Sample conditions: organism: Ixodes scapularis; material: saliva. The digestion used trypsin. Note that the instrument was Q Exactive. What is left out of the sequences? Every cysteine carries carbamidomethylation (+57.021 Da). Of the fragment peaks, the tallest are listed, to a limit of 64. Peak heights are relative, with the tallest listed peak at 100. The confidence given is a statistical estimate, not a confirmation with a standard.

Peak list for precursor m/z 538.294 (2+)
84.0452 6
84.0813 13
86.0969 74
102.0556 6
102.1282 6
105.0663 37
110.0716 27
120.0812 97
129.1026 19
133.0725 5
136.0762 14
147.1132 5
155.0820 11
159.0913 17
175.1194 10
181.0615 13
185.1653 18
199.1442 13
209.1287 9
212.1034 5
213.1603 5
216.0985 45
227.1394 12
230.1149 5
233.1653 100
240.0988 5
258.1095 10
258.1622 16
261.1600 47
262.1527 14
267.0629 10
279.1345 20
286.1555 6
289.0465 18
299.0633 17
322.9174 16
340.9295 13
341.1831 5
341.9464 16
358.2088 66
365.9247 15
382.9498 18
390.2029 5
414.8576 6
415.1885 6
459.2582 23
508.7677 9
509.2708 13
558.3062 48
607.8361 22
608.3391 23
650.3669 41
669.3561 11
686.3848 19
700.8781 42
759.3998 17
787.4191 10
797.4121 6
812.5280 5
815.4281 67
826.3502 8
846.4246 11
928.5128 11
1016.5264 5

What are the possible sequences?
FLEQVTPNK [0.99]

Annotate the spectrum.
  84.05 Imm-E-18
  84.08 Imm-K-17
  86.10 Imm-L/I
  102.06 Imm-E
  120.08 Imm-F
  129.10 y1-18
  147.11 y1
  212.10 int(PN)
  230.11 int(EQ-28)
  233.17 a2
  240.10 int(EQ-18)
  258.11 int(EQ)
  261.16 b2
  341.18 y3-17
  358.21 y3
  390.20 b3
  459.26 y4
  669.36 y6-17
  686.38 y6
  815.43 b7
  928.51 y8

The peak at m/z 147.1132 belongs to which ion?
m/z: 147.1132 | Ion: y1 | Description: the last residue (K), charge 1+

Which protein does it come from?
Secreted salivary gland peptide, putative (8027382, B7PBF4, Ixodes scapularis), residues 79 to 87.

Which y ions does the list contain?
y1, y3, y4, y6 and y8.

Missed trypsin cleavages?
No site was missed.